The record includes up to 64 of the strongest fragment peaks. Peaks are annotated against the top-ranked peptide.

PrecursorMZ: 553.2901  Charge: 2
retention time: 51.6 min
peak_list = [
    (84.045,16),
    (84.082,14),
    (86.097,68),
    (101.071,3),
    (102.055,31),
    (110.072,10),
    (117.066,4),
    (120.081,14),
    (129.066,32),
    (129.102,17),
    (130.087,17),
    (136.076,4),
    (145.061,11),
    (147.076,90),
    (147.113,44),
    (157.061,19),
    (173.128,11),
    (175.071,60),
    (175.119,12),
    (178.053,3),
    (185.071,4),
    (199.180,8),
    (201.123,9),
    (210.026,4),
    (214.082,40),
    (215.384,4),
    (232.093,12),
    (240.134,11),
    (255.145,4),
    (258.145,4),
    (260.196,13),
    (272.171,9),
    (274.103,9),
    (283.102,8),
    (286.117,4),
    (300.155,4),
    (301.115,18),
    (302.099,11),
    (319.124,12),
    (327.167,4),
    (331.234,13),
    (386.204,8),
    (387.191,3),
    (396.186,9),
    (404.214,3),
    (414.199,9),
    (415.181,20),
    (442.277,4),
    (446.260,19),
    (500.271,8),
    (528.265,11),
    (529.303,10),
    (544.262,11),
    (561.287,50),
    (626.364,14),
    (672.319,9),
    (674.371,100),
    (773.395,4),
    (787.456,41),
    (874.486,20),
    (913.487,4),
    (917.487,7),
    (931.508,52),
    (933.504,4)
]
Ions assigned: imm. K-NH3 = 84.08, imm. L/I = 86.10, int SG-CO = 117.07, y1-H2O = 129.10, y1-NH3 = 130.09, int SG = 145.06, a2 = 147.08, y1 = 147.11, b2-H2O = 157.06, int SL-CO = 173.13, b2 = 175.07, int SL = 201.12, b3-H2O = 214.08, b3 = 232.09, int GSL-H2O = 240.13, int GSL = 258.15, y2 = 260.20, int N(+0.98)AI = 300.16, b4-H2O = 301.12, int N(+0.98)N(+0.98)A = 302.10, b4 = 319.12, y3 = 331.23, b5-H2O = 414.20, int LN(+0.98)N(+0.98)A = 415.18, y4 = 446.26, y5-NH3 = 544.26, y5 = 561.29, y6 = 674.37, y7 = 787.46, y8 = 874.49, y9 = 931.51
Putative IDs:
- SSGSLLN(+0.98)N(+0.98)AIK	0.99
PTMs: deamidation on N7 and deamidation on N8; Monoisotopic mass: 1104.5663 Da; Matched intensity: 75%; Bond coverage: 9 of 10; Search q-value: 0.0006; Neutral mass: 1104.566 Da; Order taken from the database: none

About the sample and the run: Organism(s): Homo sapiens. Conditions of this sample: material: depleted plasma; treatment: adalimumab; clinical group: axial spondyloarthritis, responder. Digestion: trypsin. The peptides were measured on Q Exactive HF.